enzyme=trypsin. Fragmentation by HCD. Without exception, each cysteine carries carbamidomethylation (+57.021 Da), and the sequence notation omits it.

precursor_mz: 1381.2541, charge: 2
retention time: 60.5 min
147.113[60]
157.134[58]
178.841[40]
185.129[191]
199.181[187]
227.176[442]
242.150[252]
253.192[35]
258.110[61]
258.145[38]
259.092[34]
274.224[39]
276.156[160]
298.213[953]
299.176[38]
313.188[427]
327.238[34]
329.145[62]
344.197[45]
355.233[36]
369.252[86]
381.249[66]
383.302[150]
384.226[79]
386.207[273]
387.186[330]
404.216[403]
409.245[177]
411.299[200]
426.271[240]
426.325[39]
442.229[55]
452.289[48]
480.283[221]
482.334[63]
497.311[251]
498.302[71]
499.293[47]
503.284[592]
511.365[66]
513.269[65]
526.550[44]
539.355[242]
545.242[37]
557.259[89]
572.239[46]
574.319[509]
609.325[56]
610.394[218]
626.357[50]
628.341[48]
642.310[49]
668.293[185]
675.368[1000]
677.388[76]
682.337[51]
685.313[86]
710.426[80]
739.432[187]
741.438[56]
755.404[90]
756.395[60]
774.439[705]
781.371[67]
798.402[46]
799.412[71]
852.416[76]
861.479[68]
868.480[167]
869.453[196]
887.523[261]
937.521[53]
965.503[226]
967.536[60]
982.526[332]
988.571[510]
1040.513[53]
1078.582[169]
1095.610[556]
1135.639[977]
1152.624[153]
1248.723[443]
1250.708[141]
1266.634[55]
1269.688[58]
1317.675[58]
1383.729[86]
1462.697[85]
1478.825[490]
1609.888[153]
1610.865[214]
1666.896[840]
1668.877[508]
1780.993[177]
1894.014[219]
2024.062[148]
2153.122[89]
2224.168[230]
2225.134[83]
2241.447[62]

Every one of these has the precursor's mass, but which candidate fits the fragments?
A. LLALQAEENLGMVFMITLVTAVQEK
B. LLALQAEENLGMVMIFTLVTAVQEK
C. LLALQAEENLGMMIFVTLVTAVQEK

Choice B, LLALQAEENLGMVMIFTLVTAVQEK.

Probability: 0.99
Fragment ions:
ion	m/z
y6+	675.368
y10+	1135.639
b3+	298.213
y15+	1666.896
y7+	774.439
y4+	503.284
b10+	1095.610
y9+	988.571
y5+	574.319
y13+	1478.825
y11+	1248.723
b2+	227.176
ALQ internal	313.188
y3+	404.216
b9+	982.526
y3-NH3+	387.186
y3-H2O+	386.207
y8+	887.523
LQ internal	242.150
b5+	539.355
LALQ internal	426.271
b9-NH3+	965.503
y17+	1894.014
b6+	610.394
b4+	411.299
LA internal	185.129
b7+	739.432
a2+	199.181
b10-NH3+	1078.582
b8+	868.480
y2+	276.156
y14+	1609.888
b11+	1152.624
a4+	383.302
ALQA internal	384.226
a5+	511.365
QAE internal	329.145
QE internal	258.110
y1+	147.113
LA-CO internal	157.134
LQAE internal	442.229
b12-NH3+	1266.634
y2-H2O+	258.145
EE internal	259.092